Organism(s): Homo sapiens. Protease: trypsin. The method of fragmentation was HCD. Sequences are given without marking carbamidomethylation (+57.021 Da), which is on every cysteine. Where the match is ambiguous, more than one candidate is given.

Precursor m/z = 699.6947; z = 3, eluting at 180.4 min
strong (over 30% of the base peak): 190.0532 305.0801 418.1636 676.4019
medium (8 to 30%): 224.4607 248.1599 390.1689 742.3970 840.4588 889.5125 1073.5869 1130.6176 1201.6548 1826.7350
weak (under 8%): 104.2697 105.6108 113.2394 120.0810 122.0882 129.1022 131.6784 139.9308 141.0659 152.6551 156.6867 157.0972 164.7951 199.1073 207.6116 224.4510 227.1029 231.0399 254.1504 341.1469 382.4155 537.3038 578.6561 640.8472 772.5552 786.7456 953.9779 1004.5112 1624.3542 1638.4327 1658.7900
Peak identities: y(2) +TK at 248.1599, y(6) at 676.4019, y(8) +NV at 889.5125, y(10)^2 +PS at 537.3038, y(11) +G at 1130.6176, y(12) +A at 1201.6548, y(16)^2 at 742.3970, y(18)^2 +PV at 840.4588, b(1) +(+42.01)-M(+15.99) at 190.0532, b(2) +D at 305.0801, b(3) +L at 418.1636, y(1)-H2O at 129.1022, a(3) at 390.1689, internal VG at 157.0972, internal PVG at 254.1504, imm. F at 120.0810
Top candidate: (+42.01)-M(+15.99)DLPVGPGAAGPSNVPAFLTK
Confidence in the match: 0.99
Theoretical neutral mass: 2096.0612 Da; Precursor error: +0.5 ppm; Matched intensity: 66%; Source protein: Heat shock factor protein 1 (HSF1, Q00613); Protein positions: 1-21; Protein's organism: Homo sapiens; Observed mass: 2096.062 Da; Residues whose order the peaks leave open: P4-V5, G6-A9, P12-S13, N14-V15, P16-L19, T20-K21